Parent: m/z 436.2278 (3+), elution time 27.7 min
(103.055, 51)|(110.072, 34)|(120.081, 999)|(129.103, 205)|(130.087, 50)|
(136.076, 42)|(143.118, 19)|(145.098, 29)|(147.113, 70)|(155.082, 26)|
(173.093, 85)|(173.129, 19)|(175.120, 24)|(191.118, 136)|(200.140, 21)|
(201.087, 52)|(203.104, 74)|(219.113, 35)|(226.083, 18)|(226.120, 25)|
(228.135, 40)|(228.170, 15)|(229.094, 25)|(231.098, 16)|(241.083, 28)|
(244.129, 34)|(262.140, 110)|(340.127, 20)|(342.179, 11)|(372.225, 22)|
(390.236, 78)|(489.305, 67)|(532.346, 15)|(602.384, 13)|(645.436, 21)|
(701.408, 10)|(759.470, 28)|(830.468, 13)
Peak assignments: {"imm F": 120.081, "y1-H2O": 129.103, "y1-NH3": 130.087, "y1": 147.113, "internal-AE-CO": 173.093, "a2": 191.118, "internal-NL-CO": 200.140, "internal-AE": 201.087, "b2": 219.113, "internal-NL": 228.135, "internal-VK": 228.170, "internal-NN": 229.094, "y2-H2O": 244.129, "y2": 262.140, "internal-NNL": 342.179, "y3-H2O": 372.225, "y3": 390.236, "y4": 489.305, "y5": 602.384, "y7": 830.468}
Best hit: FAEENNLVKDK [99%]
Elemental formula: C57H91N15O20
Neutral mass: 1305.662 Da

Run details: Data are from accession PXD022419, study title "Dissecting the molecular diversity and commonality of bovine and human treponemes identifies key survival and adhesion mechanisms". The sample was digested using trypsin. Instrument = Q Exactive.